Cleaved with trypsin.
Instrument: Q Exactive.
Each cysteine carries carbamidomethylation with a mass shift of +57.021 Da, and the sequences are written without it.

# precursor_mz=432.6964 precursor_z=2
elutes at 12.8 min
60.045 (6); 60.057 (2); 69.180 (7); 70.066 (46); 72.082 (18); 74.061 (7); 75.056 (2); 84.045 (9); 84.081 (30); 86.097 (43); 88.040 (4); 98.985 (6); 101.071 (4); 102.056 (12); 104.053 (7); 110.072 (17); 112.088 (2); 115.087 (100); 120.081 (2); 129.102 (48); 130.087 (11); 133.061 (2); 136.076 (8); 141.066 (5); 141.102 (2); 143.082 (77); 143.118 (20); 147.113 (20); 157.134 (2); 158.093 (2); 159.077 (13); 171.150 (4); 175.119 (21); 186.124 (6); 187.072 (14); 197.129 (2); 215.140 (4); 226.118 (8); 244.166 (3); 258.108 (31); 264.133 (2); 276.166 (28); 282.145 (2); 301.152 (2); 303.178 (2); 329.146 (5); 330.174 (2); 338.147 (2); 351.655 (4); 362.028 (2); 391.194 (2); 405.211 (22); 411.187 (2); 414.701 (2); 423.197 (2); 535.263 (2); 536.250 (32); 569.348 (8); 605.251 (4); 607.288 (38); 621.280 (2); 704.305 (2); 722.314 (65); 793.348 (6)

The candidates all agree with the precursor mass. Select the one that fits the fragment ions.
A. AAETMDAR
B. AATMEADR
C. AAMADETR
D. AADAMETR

D - AADAMETR.

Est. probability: 0.99
Peak annotations:
175.119  y1 +R
276.166  y2 +T
405.211  y3 +E
536.250  y4 +M
607.288  y5 +A
722.314  y6 +D
793.348  y7 +A
143.082  b2 +AA
258.108  b3 +D
329.146  b4 +A
158.093  y1-NH3
704.305  y6-H2O
115.087  a2
301.152  a4
159.077  internal-AD-CO
187.072  internal-AD
74.061  immonium T
84.045  immonium E-H2O
88.040  immonium D
102.056  immonium E
104.053  immonium M
112.088  immonium R-NH3